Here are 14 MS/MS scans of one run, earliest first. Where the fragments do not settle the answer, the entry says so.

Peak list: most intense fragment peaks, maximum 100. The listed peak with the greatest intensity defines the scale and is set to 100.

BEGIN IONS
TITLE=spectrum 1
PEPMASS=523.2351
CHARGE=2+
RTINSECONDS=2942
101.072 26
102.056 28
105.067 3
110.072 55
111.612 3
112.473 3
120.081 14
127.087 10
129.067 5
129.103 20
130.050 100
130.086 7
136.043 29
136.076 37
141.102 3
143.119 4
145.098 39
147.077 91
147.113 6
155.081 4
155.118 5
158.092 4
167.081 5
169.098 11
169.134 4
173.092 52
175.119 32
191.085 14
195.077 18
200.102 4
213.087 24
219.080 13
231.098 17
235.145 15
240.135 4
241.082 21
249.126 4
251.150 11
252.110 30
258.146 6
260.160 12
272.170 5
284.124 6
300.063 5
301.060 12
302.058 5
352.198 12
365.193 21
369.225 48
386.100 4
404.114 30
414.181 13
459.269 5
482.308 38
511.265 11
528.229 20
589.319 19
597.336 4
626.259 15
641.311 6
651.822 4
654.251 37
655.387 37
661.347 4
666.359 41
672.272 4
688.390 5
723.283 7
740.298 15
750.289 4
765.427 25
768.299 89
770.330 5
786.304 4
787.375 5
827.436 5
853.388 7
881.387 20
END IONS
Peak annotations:
- y1, 147.08
- y2, 260.16
- y4, 511.27
- y6, 787.38
- b5, 672.27
- b6, 786.30
- y1-H2O, 129.07
- y1-NH3, 130.05
- b2-H2O, 241.08
- b3-H2O, 404.11
- b5-H2O, 654.25
- b6-H2O, 768.30
- b7-H2O, 881.39
- a1, 102.06
- a2, 231.10
- int(IHN), 365.19
- int(M[Dioxidation]IH), 414.18
- imm. Q, 101.07
- imm. H, 110.07
ID: EEM[Dioxidation]IHNLQ
Reliability: probable
PTMs: dioxidation on M3 | Formula: C42H68N12O17S | Theoretical neutral mass: 1044.4546 Da | Bond coverage: 5 of 7 | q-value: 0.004 | Source protein: 26S proteasome non-ATPase regulatory subunit 12 (PSMD12, O00232) | Order taken from the database: M3-I4

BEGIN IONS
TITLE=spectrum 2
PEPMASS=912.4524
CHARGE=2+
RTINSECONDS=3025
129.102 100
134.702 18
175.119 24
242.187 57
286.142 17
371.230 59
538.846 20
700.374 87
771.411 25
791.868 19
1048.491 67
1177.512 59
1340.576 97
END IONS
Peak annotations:
- y1, 175.12
- y6, 700.37
- y7, 771.41
- y9, 1048.49
- y10, 1177.51
- y11, 1340.58
- y13++, 791.87
- b2, 242.19
- b3, 371.23
ID: LKEIYENM[Dioxidation]APGENKR
Reliability: probable
PTMs: dioxidation on M8 | Formula: C77H126N22O27S | Theoretical neutral mass: 1822.8883 Da | Bond coverage: 8 of 14 | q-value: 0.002 | Source protein: 26S proteasome non-ATPase regulatory subunit 2 (PSMD2, Q13200) | Order taken from the database: L1-K2, N7-M8, P10-K14

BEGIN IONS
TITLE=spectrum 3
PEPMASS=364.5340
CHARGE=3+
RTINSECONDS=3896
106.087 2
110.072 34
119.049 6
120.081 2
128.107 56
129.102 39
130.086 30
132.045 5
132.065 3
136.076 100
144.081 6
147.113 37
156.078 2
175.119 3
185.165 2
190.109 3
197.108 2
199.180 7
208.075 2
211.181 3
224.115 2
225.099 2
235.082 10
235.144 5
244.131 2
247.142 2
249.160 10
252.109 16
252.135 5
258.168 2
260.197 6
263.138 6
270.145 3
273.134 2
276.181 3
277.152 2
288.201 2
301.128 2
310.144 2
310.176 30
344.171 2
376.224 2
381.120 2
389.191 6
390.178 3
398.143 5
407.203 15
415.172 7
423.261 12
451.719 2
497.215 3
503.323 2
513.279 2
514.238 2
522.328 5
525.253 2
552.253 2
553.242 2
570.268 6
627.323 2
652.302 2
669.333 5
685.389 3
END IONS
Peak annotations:
- y1, 147.11
- y2, 310.18
- y3, 423.26
- y4, 522.33
- y5, 685.39
- b2, 270.15
- b3, 407.20
- b4, 570.27
- b5, 669.33
- y1-H2O, 129.10
- y1-NH3, 130.09
- b2-H2O, 252.14
- b3-H2O, 389.19
- b3-NH3, 390.18
- b4-H2O, 552.25
- b4-NH3, 553.24
- b5-NH3, 652.30
- a1, 128.11
- int(NH-CO), 224.12
- int(YV-CO), 235.14
- int(LY-CO), 249.16
- int(NH), 252.11
- int(YV), 263.14
- int(HY-CO), 273.13
- int(LY), 277.15
- int(HY), 301.13
- int(YVL), 376.22
- int(NHY), 415.17
- int(HYVL), 513.28
- int(NHYV), 514.24
- imm. H, 110.07
- imm. Y, 136.08
ID: [Acetyl]-LNHYVLYK
Reliability: likely

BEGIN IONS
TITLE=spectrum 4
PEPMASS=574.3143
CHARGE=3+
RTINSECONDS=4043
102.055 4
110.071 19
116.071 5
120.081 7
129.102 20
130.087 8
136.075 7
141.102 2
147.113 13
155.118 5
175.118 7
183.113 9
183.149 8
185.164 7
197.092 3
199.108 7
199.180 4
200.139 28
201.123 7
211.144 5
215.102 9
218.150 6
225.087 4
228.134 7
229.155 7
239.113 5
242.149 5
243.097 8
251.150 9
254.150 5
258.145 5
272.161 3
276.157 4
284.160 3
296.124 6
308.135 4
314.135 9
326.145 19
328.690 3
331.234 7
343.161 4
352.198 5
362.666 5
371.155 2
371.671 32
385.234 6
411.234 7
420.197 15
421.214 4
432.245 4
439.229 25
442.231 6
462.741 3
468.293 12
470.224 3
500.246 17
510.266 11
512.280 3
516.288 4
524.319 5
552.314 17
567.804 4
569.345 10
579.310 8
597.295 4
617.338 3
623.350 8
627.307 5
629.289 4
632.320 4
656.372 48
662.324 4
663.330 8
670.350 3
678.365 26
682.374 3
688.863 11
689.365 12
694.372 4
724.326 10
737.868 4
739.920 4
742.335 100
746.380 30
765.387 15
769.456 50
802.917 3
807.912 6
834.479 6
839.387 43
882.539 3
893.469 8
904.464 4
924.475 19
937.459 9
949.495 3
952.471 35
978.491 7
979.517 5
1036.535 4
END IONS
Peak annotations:
- y1, 147.11
- y2, 218.15
- y3, 331.23
- y4, 468.29
- y5, 569.35
- y6, 656.37
- y6++, 328.69
- y7, 769.46
- y7++, 385.23
- y8, 882.54
- y13++, 739.92
- b2, 243.10
- b4, 512.28
- b5, 627.31
- b6, 742.34
- b6++, 371.67
- b7, 839.39
- b7++, 420.20
- b8, 952.47
- y1-H2O, 129.10
- y1-NH3, 130.09
- y2-H2O, 200.14
- y2-NH3, 201.12
- y5-NH3, 552.31
- b2-H2O, 225.09
- b6-H2O, 724.33
- b6-H2O++, 362.67
- a2, 215.10
- a8, 924.48
- int(PI-CO), 183.15
- int(PI), 211.14
- int(TH), 239.11
- int(HL), 251.15
- int(STH-H2O), 308.14
- int(STH), 326.15
- int(THL), 352.20
- int(ISTH), 439.23
- int(LRDD), 500.25
- imm. E, 102.06
- imm. H, 110.07
ID: [Acetyl]-AELRDDPIISTHLAK
Reliability: probable
PTMs: acetylation on the N-terminus | Formula: C75H125N21O25 | Theoretical neutral mass: 1719.9155 Da | Bond coverage: 12 of 14 | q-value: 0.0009 | Source protein: 26S proteasome non-ATPase regulatory subunit 11 (PSMD11, O00231) | Order taken from the database: A1-E2, L3-R4

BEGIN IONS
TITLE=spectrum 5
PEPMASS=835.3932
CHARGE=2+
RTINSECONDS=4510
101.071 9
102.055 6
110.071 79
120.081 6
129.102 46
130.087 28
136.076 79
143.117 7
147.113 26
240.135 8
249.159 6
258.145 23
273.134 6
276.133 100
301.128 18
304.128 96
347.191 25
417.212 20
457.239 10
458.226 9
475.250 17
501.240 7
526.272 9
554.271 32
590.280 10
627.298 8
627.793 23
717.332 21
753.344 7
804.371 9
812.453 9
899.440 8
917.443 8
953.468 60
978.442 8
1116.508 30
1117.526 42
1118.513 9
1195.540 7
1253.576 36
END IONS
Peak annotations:
- y1, 147.11
- y3, 347.19
- y4, 475.25
- y5, 590.28
- y6, 753.34
- y8, 953.47
- y9, 1116.51
- y10, 1253.58
- y10++, 627.30
- b2, 304.13
- b3, 417.21
- b4, 554.27
- b5, 717.33
- b6, 804.37
- b7, 917.44
- b9, 1195.54
- y1-H2O, 129.10
- y1-NH3, 130.09
- y2-H2O, 258.15
- y4-H2O, 457.24
- y4-NH3, 458.23
- b7-H2O, 899.44
- a2, 276.13
- int(HY-CO), 273.13
- int(HY), 301.13
- imm. Q, 101.07
- imm. E, 102.06
- imm. H, 110.07
- imm. Y, 136.08
ID: [Delta:H(2)C(2)]-NYLHYSLYDQAEK
Reliability: probable
PTMs: an acetaldehyde adduct on the N-terminus | Theoretical neutral mass: 1668.7784 Da | Bond coverage: 10 of 12 | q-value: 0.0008 | Source protein: 26S proteasome non-ATPase regulatory subunit 3 (PSMD3, O43242) | Order taken from the database: N1-Y2, A11-E12

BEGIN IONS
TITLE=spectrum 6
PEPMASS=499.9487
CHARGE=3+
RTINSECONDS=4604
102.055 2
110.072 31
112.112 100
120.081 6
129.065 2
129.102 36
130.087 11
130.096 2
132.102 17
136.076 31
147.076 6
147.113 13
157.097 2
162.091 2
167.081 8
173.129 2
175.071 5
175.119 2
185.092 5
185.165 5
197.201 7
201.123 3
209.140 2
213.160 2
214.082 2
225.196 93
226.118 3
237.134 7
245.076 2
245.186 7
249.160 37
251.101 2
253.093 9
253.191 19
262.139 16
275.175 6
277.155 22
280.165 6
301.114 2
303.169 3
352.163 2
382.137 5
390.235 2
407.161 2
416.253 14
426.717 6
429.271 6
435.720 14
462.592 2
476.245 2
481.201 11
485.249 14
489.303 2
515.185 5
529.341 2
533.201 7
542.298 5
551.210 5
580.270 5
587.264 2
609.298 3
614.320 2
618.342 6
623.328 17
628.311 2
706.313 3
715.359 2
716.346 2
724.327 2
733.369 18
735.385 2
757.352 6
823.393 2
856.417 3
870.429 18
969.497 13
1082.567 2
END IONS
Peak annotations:
- y1, 147.11
- y2, 262.14
- y3, 390.24
- y4, 489.30
- y5, 618.34
- y6, 733.37
- y7, 870.43
- y7++, 435.72
- y8, 969.50
- y8++, 485.25
- y9, 1082.57
- y10++, 623.33
- b2, 253.19
- b3, 416.25
- b4, 529.34
- y1-H2O, 129.10
- y1-NH3, 130.09
- y6-H2O, 715.36
- y6-NH3, 716.35
- y7-H2O++, 426.72
- y8-H2O++, 476.25
- y10-H2O++, 614.32
- a1, 112.11
- a2, 225.20
- int(IV-CO), 185.17
- int(VH-CO), 209.14
- int(IV), 213.16
- int(VH), 237.13
- int(DE), 245.08
- int(IY-CO), 249.16
- int(HD), 253.09
- int(IY), 277.16
- int(VHD), 352.16
- int(HDE), 382.14
- int(VHDE), 481.20
- imm. E, 102.06
- imm. H, 110.07
- imm. Y, 136.08
ID: [Delta:H(2)C(2)]-IIYIVHDEVKDK
Reliability: probable
PTMs: an acetaldehyde adduct on the N-terminus | Theoretical neutral mass: 1496.8239 Da | Bond coverage: 10 of 11 | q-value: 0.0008 | Source protein: Proteasome subunit alpha type-3 (PSMA3, P25788) | Order taken from the database: I1-I2

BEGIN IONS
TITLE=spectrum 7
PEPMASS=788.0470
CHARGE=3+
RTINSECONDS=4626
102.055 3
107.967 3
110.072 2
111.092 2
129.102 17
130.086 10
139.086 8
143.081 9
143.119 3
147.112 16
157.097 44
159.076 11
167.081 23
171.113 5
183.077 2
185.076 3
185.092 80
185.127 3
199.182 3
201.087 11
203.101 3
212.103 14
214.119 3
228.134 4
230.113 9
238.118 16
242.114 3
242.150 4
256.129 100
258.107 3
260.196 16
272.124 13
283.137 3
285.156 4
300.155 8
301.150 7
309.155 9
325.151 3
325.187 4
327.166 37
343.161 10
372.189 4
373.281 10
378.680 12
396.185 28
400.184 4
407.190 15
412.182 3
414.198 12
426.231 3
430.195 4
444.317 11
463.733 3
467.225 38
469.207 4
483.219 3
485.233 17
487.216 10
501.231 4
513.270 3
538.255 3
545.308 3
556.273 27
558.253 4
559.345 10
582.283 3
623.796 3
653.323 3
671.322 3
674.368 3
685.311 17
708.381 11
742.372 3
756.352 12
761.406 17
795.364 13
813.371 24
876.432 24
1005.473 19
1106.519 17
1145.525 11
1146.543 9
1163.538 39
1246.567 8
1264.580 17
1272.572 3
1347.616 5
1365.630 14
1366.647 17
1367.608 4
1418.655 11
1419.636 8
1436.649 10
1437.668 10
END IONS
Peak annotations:
- y1, 147.11
- y2, 260.20
- y3, 373.28
- y4, 444.32
- y5, 559.35
- y6, 674.37
- y7, 761.41
- y8, 876.43
- y9, 1005.47
- y10, 1106.52
- y11, 1163.54
- y12, 1264.58
- y13, 1365.63
- b2, 185.09
- b3, 256.13
- b4, 327.17
- b5, 414.20
- b6, 485.23
- b7, 556.27
- b8, 685.31
- b9, 756.35
- b10, 813.37
- y1-H2O, 129.10
- y1-NH3, 130.09
- y11-H2O, 1145.53
- y12-H2O, 1246.57
- y12-H2O++, 623.80
- y13-H2O, 1347.62
- y14-H2O, 1418.66
- y14-NH3, 1419.64
- b2-H2O, 167.08
- b3-H2O, 238.12
- b4-H2O, 309.16
- b5-H2O, 396.19
- b6-H2O, 467.23
- b7-H2O, 538.26
- b10-H2O, 795.36
- a2, 157.10
- a3, 228.13
- int(AA), 143.08
- int(GI-CO), 143.12
- int(AS), 159.08
- int(GI), 171.11
- int(AE-H2O), 183.08
- int(IA), 185.13
- int(AE), 201.09
- int(TT), 203.10
- int(AAS-H2O), 212.10
- int(AAA), 214.12
- int(AAS), 230.11
- int(AGI), 242.15
- int(EAG), 258.11
- int(AAE), 272.12
- int(DAL), 300.16
- int(AAAS), 301.15
- int(AAEA), 343.16
- imm. E, 102.06
ID: [Acetyl]-AAAASAAEAGIATTGTEDSDDALLK
Reliability: probable
PTMs: acetylation on the N-terminus | Formula: C97H160N26O42 | Theoretical neutral mass: 2361.1183 Da | Bond coverage: 22 of 24 | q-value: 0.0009 | Order taken from the database: A1-A2, I11-A12

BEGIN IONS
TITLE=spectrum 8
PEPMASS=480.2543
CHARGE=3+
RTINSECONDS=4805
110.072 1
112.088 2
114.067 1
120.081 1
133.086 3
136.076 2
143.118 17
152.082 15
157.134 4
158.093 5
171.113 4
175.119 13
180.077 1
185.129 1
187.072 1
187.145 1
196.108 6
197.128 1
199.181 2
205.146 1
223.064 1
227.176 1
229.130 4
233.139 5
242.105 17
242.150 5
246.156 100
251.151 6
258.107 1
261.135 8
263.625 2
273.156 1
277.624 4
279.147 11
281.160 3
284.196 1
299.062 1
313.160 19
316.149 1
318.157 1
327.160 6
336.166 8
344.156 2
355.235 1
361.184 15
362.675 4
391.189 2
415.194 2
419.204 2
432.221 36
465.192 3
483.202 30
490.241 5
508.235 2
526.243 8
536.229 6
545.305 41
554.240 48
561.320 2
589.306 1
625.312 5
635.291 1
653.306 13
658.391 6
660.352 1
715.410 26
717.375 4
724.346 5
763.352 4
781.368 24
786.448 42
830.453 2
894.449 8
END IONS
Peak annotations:
- y1, 175.12
- y2, 246.16
- y3, 361.18
- y4, 432.22
- y5, 545.31
- y5++, 273.16
- y6, 658.39
- y7, 715.41
- y8, 786.45
- b1, 180.08
- b2, 279.15
- b3, 336.17
- b4, 483.20
- b4++, 242.11
- b5, 554.24
- b5++, 277.62
- b6, 653.31
- b6++, 327.16
- b7, 724.35
- b7++, 362.68
- b8, 781.37
- b8++, 391.19
- b9, 894.45
- y1-NH3, 158.09
- y2-NH3, 229.13
- y3-NH3, 344.16
- y4-NH3, 415.19
- b2-H2O, 261.14
- b3-H2O, 318.16
- b4-CH4SO, 419.20
- b4-H2O, 465.19
- b5-CH4SO, 490.24
- b5-H2O, 536.23
- b6-CH4SO, 589.31
- b6-H2O, 635.29
- b7-CH4SO, 660.35
- b8-H2O, 763.35
- b9-CH4SO, 830.45
- a1, 152.08
- a2, 251.15
- a5, 526.24
- a6, 625.31
- int(AV-CO), 143.12
- int(LA-CO), 157.13
- int(AV), 171.11
- int(LA), 185.13
- int(AD), 187.07
- int(LL-CO), 199.18
- int(LL), 227.18
- int(AVA), 242.15
- int(ADA), 258.11
- int(GLL), 284.20
- int(AGLL), 355.24
- imm. H, 110.07
- imm. R-NH3, 112.09
ID: [Acetyl]-HVGM[Oxidation]AVAGLLADAR
Reliability: probable
PTMs: acetylation on the N-terminus and oxidation on M4 | Formula: C61H103N19O19S | Theoretical neutral mass: 1437.7398 Da | Bond coverage: 13 of 13 | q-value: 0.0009 | Source protein: Proteasome subunit alpha type-3 (PSMA3, P25788) | Order taken from the database: none

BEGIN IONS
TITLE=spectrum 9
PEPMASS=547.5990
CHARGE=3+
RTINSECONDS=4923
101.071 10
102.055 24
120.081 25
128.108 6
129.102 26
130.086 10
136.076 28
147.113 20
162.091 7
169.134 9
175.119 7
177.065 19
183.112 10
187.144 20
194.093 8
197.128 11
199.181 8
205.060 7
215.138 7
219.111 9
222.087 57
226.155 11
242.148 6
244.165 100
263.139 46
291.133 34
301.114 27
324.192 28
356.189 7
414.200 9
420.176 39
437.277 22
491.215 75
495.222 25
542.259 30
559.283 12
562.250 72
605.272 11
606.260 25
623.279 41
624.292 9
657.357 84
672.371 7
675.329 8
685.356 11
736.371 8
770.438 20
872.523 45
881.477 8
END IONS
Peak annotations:
- y1, 147.11
- y4, 495.22
- y5, 623.28
- y6, 736.37
- b2, 291.13
- b3, 420.18
- b4, 491.22
- b5, 562.25
- b6, 675.33
- y1-H2O, 129.10
- y1-NH3, 130.09
- y5-CH4SO, 559.28
- y5-H2O, 605.27
- y5-NH3, 606.26
- y6-CH4SO, 672.37
- a2, 263.14
- int(IQN), 356.19
- imm. Q, 101.07
- imm. E, 102.06
- imm. Y, 136.08
ID: [Delta:H(2)C(2)]-TYEAALETIQNM[Oxidation]SK
Reliability: probable
PTMs: an acetaldehyde adduct on the N-terminus and oxidation on M12 | Theoretical neutral mass: 1639.7763 Da | Bond coverage: 9 of 13 | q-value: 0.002 | Source protein: 26S proteasome non-ATPase regulatory subunit 11 (PSMD11, O00231) | Order taken from the database: T1-Y2, E7-T8, N11-S13

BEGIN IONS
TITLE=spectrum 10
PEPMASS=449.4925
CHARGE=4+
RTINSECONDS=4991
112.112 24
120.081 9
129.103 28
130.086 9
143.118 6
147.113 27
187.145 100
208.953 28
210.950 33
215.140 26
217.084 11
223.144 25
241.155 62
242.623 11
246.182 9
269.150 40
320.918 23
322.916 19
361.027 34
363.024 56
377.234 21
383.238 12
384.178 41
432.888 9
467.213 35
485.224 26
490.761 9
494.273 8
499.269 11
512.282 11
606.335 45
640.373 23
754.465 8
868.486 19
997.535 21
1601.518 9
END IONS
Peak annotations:
- y1, 147.11
- y2, 246.18
- y3, 383.24
- y4, 512.28
- y5, 640.37
- y6++, 377.23
- y7, 868.49
- y8, 997.54
- y8++, 499.27
- y10++, 606.34
- b2, 269.15
- b3, 384.18
- b4, 485.22
- y1-H2O, 129.10
- y1-NH3, 130.09
- y4-H2O, 494.27
- b4-H2O, 467.21
- a2, 241.16
- int(TL-CO), 187.15
- int(TL), 215.14
- int(DT), 217.08
ID: [Delta:H(2)C(2)]-ELDTVTLEDIKEHVK
Reliability: probable
PTMs: an acetaldehyde adduct on the N-terminus | Theoretical neutral mass: 1793.9411 Da | Bond coverage: 12 of 14 | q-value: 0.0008 | Source protein: 26S proteasome non-ATPase regulatory subunit 3 (PSMD3, O43242) | Order taken from the database: E1-L2, T6-L7

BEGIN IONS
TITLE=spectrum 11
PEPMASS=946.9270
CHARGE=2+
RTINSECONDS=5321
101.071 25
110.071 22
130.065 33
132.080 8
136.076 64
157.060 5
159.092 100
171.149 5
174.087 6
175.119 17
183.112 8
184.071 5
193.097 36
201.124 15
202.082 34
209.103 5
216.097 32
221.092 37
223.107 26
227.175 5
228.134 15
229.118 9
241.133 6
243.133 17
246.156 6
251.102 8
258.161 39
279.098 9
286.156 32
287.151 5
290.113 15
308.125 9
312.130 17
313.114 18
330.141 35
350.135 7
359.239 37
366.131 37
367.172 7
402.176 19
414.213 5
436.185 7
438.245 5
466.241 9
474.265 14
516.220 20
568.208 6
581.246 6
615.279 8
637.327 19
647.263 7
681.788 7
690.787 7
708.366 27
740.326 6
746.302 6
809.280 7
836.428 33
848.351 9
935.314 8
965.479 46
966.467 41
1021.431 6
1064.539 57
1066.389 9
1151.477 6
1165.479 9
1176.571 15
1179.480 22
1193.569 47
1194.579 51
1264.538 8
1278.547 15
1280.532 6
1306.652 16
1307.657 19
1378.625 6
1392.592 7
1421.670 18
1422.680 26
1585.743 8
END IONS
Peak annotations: no ion series assigned
ID: unassigned

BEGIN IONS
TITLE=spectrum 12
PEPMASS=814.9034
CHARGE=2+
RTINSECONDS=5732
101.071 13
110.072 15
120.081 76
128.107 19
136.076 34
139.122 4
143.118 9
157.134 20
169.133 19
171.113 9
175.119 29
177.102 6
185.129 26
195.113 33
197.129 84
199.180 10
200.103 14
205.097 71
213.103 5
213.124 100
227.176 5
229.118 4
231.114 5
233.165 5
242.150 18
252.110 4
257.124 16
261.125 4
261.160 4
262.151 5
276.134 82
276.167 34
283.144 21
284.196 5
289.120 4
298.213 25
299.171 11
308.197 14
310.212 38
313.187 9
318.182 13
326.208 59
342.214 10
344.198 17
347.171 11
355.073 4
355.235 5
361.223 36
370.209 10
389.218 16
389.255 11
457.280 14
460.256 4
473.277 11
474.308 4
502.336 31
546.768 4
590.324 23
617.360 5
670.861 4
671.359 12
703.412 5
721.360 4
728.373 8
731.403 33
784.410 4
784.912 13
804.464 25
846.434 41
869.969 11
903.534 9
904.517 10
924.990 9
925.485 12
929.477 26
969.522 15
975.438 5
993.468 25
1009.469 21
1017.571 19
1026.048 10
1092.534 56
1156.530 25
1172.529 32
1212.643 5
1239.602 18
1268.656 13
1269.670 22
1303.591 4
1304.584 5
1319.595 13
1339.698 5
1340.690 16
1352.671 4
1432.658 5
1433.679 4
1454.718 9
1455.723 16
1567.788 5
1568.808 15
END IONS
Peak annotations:
- y1, 175.12
- y2, 276.17
- y3, 389.26
- y4, 502.34
- y5, 617.36
- y6, 731.40
- y7, 846.43
- y8, 993.47
- y9, 1156.53
- y10, 1303.59
- b2, 213.12
- b3, 326.21
- b4, 473.28
- y9-CH4SO, 1092.53
- y10-CH4SO, 1239.60
- b2-H2O, 195.11
- b3-H2O, 308.20
- a1, 128.11
- a2, 185.13
- a3, 298.21
- int(GLF), 318.18
- imm. F, 120.08
- imm. Y, 136.08
- y10 iso1, 1304.58
ID: [Acetyl]-IGLFYM[Oxidation]DNDLITR
Reliability: likely

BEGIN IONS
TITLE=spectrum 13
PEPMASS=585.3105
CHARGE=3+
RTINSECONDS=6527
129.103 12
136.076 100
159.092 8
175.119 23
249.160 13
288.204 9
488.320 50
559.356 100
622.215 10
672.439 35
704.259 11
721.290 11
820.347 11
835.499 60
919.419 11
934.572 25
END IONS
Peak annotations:
- y1, 175.12
- y2, 288.20
- y4, 488.32
- y5, 559.36
- y6, 672.44
- y7, 835.50
- y8, 934.57
- b5, 622.22
- b6, 721.29
- b7, 820.35
- b8, 919.42
- b6-NH3, 704.26
- imm. Y, 136.08
ID: TNDQM[Dioxidation]VVVYLASLIR
Reliability: probable
PTMs: dioxidation on M5 | Formula: C76H128N20O25S | Theoretical neutral mass: 1752.9080 Da | Bond coverage: 9 of 14 | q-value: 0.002 | Source protein: 26S proteasome non-ATPase regulatory subunit 7 (PSMD7, P51665) | Order taken from the database: T1-M5, S12-L13

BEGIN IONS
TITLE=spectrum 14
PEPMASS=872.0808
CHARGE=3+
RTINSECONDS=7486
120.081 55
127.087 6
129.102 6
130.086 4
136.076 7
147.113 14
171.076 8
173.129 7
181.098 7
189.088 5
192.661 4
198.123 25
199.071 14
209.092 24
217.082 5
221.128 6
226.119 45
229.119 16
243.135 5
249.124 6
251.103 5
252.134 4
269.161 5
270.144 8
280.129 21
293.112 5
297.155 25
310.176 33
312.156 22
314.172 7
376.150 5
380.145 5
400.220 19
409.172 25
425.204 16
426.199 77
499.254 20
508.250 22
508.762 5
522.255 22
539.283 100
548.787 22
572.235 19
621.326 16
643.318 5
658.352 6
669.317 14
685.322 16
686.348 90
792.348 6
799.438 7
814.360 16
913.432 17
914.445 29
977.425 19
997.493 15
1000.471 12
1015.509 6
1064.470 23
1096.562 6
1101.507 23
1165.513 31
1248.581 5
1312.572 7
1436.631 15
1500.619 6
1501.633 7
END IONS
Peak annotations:
- y1, 147.11
- y2, 310.18
- y3, 425.20
- y4, 572.24
- y5, 685.32
- y6, 814.36
- y7, 977.43
- y8, 1064.47
- y9, 1165.51
- y10, 1312.57
- b2, 226.12
- b3, 297.16
- b4, 426.20
- b5, 539.28
- b6, 686.35
- b7, 799.44
- b9, 1015.51
- y1-H2O, 129.10
- y1-NH3, 130.09
- y5-CH4SO, 621.33
- y7-CH4SO, 913.43
- y9-CH4SO, 1101.51
- y10-CH4SO, 1248.58
- b2-NH3, 209.09
- b3-NH3, 280.13
- b4-NH3, 409.17
- b5-NH3, 522.26
- b6-NH3, 669.32
- b9-H2O, 997.49
- b10-H2O, 1096.56
- a1, 127.09
- a2, 198.12
- a3, 269.16
- a6, 658.35
- int(ST-H2O), 171.08
- int(ST), 189.09
- int(DT-H2O), 199.07
- int(DT), 217.08
- int(TF-CO), 221.13
- int(LD), 229.12
- int(EL), 243.14
- int(TF), 249.12
- int(SY), 251.10
- int(YE), 293.11
- int(AEL), 314.17
- int(LM[Oxidation]D), 376.15
- int(SYE), 380.15
- imm. F, 120.08
- imm. Y, 136.08
ID: [Delta:H(2)C(2)]-QAAELFLDTVSTFTSYELM[Oxidation]DYK
Reliability: probable
PTMs: an acetaldehyde adduct on the N-terminus and oxidation on M19 | Theoretical neutral mass: 2613.2196 Da | Bond coverage: 17 of 21 | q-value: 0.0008 | Source protein: 26S proteasome non-ATPase regulatory subunit 6 (PSMD6, Q15008) | Order taken from the database: Q1-A2, D8-T9, V10-T12

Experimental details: Derived from Homo sapiens. Conditions of this sample: strain: HCT116; material: cells; genotype: PSMD6-EGFP-3xFLAG knock-in (homozygous); treatment: formaldehyde cross-linking 0.2%; extract: anti-FLAG pull-down, FLAG peptide elution. Peptides were generated by digestion with trypsin. Instrument: Q Exactive; fragmentation: HCD.